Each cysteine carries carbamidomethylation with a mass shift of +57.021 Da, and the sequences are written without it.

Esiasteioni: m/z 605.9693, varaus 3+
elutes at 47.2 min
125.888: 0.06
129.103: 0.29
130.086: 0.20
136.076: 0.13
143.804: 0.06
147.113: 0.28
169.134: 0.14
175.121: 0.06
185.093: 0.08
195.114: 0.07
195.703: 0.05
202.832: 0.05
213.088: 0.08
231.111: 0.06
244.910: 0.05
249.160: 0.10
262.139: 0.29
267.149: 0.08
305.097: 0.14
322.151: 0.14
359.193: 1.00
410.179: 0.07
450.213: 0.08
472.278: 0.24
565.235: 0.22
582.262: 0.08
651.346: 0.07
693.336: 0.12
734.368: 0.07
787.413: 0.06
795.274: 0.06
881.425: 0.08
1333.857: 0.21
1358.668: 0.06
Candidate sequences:
* [+42.0106]-AAHQDKIEFFDIPDK | 0.99
Modifications: acetylation on the N-terminus
Chemical formula: C83H122N20O26
Theoretical neutral mass: 1814.8839 Da
Mass error: +1.2 ppm
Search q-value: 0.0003
From protein: GST N-terminal domain-containing protein (SMACR_00542, A0A8S9A122)
Protein's organism: Sordaria macrospora
Precursor neutral mass: 1814.886 Da
Stretches of unproven order: A1-A2, I7-F9, F10-D11
Peaks accounted for: {"y(1)-H2O": 129.103, "y(1)-NH3": 130.086, "y(1)": 147.113, "b(2)": 185.093, "int. PD": 213.088, "y(2)": 262.139, "b(3)": 322.151, "y(3)": 359.193, "b(4)": 450.213, "y(4)": 472.278, "b(5)": 565.235, "b(6)": 693.336, "y(6)": 734.368}

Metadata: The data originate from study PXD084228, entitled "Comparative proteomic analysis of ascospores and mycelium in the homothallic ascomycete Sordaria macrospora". The sample material stems from Sordaria macrospora. Sample details: genotype: wild type; medium: SWG medium. Cleaved with trypsin. Data were collected with HCD fragmentation on Q Exactive HF.